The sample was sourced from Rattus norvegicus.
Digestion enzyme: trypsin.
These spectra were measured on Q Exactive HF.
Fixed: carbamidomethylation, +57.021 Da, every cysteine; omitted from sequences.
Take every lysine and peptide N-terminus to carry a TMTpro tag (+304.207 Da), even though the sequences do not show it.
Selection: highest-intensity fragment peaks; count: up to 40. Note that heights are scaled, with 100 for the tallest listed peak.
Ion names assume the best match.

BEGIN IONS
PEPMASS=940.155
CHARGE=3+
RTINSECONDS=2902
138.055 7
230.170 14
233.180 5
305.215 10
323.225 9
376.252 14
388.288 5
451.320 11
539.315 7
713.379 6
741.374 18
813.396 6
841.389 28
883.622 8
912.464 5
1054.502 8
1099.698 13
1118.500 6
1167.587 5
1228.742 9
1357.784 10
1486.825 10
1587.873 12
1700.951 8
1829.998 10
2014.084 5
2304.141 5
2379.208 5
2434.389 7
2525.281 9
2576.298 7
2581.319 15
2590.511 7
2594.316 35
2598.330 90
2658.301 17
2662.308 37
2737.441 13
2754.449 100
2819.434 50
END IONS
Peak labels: 741.374 = b4 | 376.252 = b1 | 1099.698 = y4 | 1587.873 = y8 | 451.320 = y1 | 1357.784 = y6 | 305.215 = intact tag | 1486.825 = y7 | 1829.998 = y10 | 1228.742 = y5 | 883.622 = y2 | 1700.951 = y9 | 1054.502 = b7-CH4SO | 539.315 = b2 | 1118.500 = b7 | 713.379 = a4 | 2014.084 = y12-CH4SO | 1167.587 = b8-CH4SO | 2379.208 = y15-CH4SO | 2304.141 = b15-CH4SO
Rank 1: AYSDM[+15.9949]TELTEEESEKK
ID confidence: 0.99
Matched intensity: 28%
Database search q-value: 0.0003
Order not fixed by the main ion series: S3-D4, M5-T6, S13-E14